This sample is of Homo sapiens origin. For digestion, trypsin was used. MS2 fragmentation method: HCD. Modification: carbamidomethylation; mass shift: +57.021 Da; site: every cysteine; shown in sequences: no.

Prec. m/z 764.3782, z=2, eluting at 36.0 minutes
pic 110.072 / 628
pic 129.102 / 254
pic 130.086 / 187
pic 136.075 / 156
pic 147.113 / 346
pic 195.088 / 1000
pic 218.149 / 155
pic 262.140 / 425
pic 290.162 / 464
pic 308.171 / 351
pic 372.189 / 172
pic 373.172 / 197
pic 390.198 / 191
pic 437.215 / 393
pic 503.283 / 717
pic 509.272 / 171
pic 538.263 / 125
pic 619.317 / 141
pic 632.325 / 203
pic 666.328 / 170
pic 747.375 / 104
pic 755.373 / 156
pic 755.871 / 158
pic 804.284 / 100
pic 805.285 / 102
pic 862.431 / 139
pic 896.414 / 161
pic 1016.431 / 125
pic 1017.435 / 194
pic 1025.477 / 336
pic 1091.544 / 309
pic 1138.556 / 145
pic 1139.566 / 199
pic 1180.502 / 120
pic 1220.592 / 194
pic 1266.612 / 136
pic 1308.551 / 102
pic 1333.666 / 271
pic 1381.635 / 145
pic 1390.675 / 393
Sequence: HGLETQVMELQN[Deamidated]K (confidence 0.99)
Molecular formula: C64H106N18O23S | Precursor error: +1.3 ppm | Cleavages seen: 11 of 12 | Protein: Cingulin (CGN, Q9P2M7) | Location: 439-451 | Taxon: Homo sapiens
Assignments: 110.07 imm(H); 129.10 y(1)-H2O; 130.09 y(1)-NH3; 147.11 y(1); 195.09 b(2); 262.14 y(2); 290.16 b(3)-H2O; 308.17 b(3); 372.19 y(3)-H2O; 373.17 y(3)-NH3; 390.20 y(3); 437.22 b(4); 503.28 y(4); 538.26 b(5); 632.33 y(5); 747.38 b(7)-H2O; 755.37 p-H2O^2; 755.87 p-NH3^2; 862.43 y(7); 1025.48 b(9); 1091.54 y(9); 1138.56 b(10); 1139.57 b(10) iso1; 1220.59 y(10); 1266.61 b(11); 1333.67 y(11); 1381.64 b(12); 1390.68 y(12)